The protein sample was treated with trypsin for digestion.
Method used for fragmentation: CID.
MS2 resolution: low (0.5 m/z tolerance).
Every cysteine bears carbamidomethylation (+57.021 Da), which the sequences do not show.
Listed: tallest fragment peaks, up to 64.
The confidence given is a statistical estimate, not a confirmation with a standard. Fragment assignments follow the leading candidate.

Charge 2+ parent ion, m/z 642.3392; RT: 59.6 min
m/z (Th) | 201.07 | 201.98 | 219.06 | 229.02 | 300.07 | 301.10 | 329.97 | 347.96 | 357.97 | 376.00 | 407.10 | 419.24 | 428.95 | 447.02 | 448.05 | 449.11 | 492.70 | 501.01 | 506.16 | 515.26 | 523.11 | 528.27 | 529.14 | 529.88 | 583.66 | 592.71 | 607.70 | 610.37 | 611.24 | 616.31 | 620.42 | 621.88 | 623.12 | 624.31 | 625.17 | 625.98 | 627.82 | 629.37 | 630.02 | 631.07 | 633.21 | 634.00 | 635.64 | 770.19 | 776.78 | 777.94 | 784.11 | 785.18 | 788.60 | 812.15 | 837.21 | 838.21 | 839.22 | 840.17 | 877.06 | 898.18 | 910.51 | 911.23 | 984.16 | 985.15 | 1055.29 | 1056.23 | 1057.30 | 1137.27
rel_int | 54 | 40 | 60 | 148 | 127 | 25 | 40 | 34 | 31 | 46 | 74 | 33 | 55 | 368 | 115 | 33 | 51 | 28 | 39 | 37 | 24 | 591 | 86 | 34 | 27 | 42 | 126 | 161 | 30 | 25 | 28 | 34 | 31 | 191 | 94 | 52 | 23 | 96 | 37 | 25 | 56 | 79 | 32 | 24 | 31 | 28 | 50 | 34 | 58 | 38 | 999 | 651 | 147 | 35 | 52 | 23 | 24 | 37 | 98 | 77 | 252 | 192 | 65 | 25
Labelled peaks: 201.07 = a2; 229.02 = b2; 300.07 = b3; 407.10 = y3; 428.95 = b4-18; 447.02 = b4; 448.05 = b4 isotope; 506.16 = y4; 528.27 = y9(2+); 592.71 = y10(2+); 837.21 = y7; 838.21 = y7 isotope; 984.16 = y8; 985.15 = y8 isotope; 1055.29 = y9; 1056.23 = y9 isotope
Assignment: VEAM[Oxidation]PSFVFLK, confident
Formula: C61H94N12O16S; Calculated monoisotopic mass: 1282.6631 Da; Mass error: +0.5 ppm; Share of listed intensity explained: 62%; Bond coverage: 6 of 10; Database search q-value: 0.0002; Order not fixed by the main ion series: P5-F7, F9-K11